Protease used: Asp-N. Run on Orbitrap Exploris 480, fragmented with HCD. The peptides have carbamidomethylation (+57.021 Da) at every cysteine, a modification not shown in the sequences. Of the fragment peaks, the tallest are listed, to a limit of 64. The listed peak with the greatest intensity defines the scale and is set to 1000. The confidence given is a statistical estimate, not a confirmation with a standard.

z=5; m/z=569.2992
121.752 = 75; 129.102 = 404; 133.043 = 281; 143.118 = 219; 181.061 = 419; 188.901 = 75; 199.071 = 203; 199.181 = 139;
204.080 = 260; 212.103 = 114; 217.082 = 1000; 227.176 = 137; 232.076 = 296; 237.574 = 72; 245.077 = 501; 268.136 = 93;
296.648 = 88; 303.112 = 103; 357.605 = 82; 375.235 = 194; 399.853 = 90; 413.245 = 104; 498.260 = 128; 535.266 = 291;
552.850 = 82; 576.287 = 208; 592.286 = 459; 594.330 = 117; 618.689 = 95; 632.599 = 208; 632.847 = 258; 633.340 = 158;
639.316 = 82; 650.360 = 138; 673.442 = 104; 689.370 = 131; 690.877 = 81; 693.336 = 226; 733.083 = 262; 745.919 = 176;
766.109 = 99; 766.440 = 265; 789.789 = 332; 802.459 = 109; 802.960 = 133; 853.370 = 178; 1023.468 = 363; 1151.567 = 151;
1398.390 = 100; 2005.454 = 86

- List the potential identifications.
    DEACAVSQKHLILLIKGLCTGCSRL (prob. 99%)

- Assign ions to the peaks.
  375.24 y3, 535.27 y4, 268.14 y4++, 592.29 y5, 296.65 y5++, 693.34 y6, 853.37 y7, 1023.47 y9, 1151.57 y10, 576.29 y10++, 689.37 y12++, 745.92 y13++, 802.46 y14++, 618.69 y16+++, 733.08 y19+++, 766.11 y20+++, 789.79 y21+++, 245.08 b2, 217.08 a2, 199.18 int(LI-CO), 204.08 int(AC-CO), 227.18 int(LI), 232.08 int(AC), 303.11 int(ACA), 133.04 immonium C(cam), 766.44 y20+++ isotope, 802.96 y14++ isotope

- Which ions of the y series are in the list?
  y3, y4, y5, y6, y7, y9, y10, y12, y13, y14, y16, y19, y20 and y21.

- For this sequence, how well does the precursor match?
  The calculated value is m/z 569.3005, and the resulting error is -2.4 ppm.

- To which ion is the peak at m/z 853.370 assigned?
  mz=853.370; ion=y7; description=the last 7 residues (CTGCSRL), charge 1+

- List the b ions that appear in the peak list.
  b2.